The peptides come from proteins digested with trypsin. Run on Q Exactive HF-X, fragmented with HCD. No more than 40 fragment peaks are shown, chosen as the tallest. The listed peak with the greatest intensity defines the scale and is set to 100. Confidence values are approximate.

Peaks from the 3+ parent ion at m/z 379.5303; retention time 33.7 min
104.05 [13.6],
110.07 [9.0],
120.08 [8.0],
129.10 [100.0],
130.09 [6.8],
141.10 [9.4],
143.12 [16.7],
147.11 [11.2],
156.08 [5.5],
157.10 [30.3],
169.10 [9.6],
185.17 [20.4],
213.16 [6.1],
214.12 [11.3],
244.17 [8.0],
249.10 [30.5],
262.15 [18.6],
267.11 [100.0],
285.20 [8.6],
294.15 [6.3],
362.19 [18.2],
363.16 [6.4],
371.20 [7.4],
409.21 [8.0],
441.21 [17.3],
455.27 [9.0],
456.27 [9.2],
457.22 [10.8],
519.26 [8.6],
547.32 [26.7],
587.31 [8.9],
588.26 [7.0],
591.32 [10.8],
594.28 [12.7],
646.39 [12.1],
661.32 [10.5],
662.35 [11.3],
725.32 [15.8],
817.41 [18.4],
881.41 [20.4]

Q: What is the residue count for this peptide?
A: Residues: 10.

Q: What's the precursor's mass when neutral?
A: Take the m/z, subtract 1.00728, multiply what remains by 3, and you get 1135.569 Da.

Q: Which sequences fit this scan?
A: VGVGVMHYM(+15.99)K, high

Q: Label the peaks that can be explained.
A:
- Imm-M, 104.05
- Imm-H, 110.07
- a2, 129.10
- y1-NH3, 130.09
- y1, 147.11
- b2, 157.10
- int. GVG, 214.12
- y2, 294.15
- y5²⁺, 363.16
- y7-CH4SO²⁺, 409.21
- y7²⁺, 441.21
- y3, 457.22
- y9²⁺, 519.26
- y4, 594.28
- y5-CH4SO, 661.32
- b7-H2O, 662.35
- y5, 725.32
- y7-CH4SO, 817.41
- y7, 881.41

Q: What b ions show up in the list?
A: b2.

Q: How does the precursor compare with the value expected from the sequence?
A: Compared with the calculated m/z (379.5246), the error amounts to +15.1 ppm.